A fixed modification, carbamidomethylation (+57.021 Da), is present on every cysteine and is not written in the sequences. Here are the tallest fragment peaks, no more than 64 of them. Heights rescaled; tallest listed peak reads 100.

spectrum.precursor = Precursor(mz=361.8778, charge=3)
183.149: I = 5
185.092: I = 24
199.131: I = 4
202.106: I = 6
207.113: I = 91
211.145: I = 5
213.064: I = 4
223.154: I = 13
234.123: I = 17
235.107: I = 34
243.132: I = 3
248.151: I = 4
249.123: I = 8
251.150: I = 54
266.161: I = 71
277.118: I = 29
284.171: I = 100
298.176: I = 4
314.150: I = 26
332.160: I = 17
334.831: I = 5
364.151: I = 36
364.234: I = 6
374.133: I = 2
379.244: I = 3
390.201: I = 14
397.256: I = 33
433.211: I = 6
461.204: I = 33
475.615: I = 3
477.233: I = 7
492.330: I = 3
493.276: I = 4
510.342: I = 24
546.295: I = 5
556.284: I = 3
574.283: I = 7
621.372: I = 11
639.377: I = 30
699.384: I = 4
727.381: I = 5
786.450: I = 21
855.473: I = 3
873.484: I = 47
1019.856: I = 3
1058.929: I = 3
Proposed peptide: LPSFELLHK (0.99)
Modifications: none | Theoretical neutral mass: 1082.6124 Da | Matched intensity: 62% | Backbone bonds with an ion: 6 of 8 | Protein: DNA damage-binding protein 1 (DDB1, Q16531) | Position in protein: 571-579 | Precursor neutral mass: 1082.612 Da | Order not shown by the fragments: L1-P2, H8-K9
Explained peaks: 284.171 y2; 397.256 y3; 199.131 y3++; 510.342 y4; 639.377 y5; 786.450 y6; 873.484 y7; 211.145 b2; 298.176 b3; 574.283 b5; 266.161 y2-H2O; 379.244 y3-H2O; 492.330 y4-H2O; 621.372 y5-H2O; 855.473 y7-H2O; 556.284 b5-H2O; 183.149 a2; 546.295 a5; 314.150 int PSF-H2O; 332.160 int PSF; 364.151 int SFE; 364.234 int LLH; 390.201 int FEL; 461.204 int PSFE; 477.233 int SFEL; 493.276 int ELLH

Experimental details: Species sampled: Homo sapiens. The sample: strain: SupT1; material: Flag immunoprecipitate from cell lysate. Digest: trypsin. Acquisition instrument: Q Exactive. Peaks come from MaxQuant's processed lists, in which most multiply charged fragments are given as 1+.